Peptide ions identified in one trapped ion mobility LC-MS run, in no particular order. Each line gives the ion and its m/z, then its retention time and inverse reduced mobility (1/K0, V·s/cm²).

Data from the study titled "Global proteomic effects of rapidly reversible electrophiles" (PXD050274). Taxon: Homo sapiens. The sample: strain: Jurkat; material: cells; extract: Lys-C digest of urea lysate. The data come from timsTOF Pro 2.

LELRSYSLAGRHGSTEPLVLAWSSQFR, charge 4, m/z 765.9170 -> 1/K0 0.975, RT 44.0 min
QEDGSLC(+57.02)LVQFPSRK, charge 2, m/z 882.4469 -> 1/K0 1.101, RT 31.3 min
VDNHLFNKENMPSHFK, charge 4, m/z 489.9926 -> 1/K0 0.795, RT 24.2 min
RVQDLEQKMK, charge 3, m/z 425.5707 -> 1/K0 0.754, RT 17.3 min
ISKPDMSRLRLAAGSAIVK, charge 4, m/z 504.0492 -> 1/K0 0.859, RT 29.2 min
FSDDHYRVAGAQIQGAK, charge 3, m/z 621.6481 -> 1/K0 0.871, RT 21.9 min
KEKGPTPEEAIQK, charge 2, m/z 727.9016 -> 1/K0 0.973, RT 15.8 min
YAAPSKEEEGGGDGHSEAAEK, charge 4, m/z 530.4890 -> 1/K0 0.848, RT 14.0 min
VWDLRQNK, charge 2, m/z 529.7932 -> 1/K0 0.871, RT 21.9 min
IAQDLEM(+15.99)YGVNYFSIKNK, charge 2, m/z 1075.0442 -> 1/K0 1.256, RT 35.7 min
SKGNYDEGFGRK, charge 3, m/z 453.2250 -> 1/K0 0.761, RT 15.3 min
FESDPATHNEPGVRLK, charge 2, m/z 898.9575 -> 1/K0 1.092, RT 21.1 min
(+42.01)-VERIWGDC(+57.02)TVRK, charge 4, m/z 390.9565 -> 1/K0 0.725, RT 21.3 min
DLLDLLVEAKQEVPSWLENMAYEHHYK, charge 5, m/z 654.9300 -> 1/K0 0.884, RT 55.1 min
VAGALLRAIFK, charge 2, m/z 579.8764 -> 1/K0 0.942, RT 37.7 min
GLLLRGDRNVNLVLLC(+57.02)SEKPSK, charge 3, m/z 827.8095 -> 1/K0 1.088, RT 32.3 min
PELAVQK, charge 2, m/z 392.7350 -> 1/K0 0.758, RT 18.7 min
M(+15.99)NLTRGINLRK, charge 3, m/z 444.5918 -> 1/K0 0.736, RT 19.6 min
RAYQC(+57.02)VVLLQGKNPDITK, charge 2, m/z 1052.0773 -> 1/K0 1.199, RT 27.0 min
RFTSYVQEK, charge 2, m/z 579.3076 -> 1/K0 0.917, RT 18.9 min
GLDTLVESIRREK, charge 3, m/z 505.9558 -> 1/K0 0.781, RT 31.9 min
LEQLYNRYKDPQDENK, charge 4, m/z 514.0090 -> 1/K0 0.829, RT 21.4 min
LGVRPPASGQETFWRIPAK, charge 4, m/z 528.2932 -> 1/K0 0.852, RT 31.7 min
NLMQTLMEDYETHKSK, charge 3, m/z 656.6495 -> 1/K0 0.882, RT 38.2 min
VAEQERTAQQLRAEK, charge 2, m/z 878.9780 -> 1/K0 1.103, RT 16.0 min
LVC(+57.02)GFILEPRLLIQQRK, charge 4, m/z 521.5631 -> 1/K0 0.803, RT 38.6 min
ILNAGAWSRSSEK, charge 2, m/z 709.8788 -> 1/K0 1.015, RT 23.3 min
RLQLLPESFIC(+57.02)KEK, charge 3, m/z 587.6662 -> 1/K0 0.895, RT 33.2 min
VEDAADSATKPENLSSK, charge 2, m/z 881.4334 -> 1/K0 1.087, RT 18.1 min
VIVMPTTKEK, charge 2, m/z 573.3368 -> 1/K0 0.939, RT 21.1 min
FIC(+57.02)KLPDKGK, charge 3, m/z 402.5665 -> 1/K0 0.714, RT 18.8 min
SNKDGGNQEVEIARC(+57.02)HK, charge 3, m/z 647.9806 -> 1/K0 0.896, RT 14.4 min
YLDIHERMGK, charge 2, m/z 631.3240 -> 1/K0 0.951, RT 21.1 min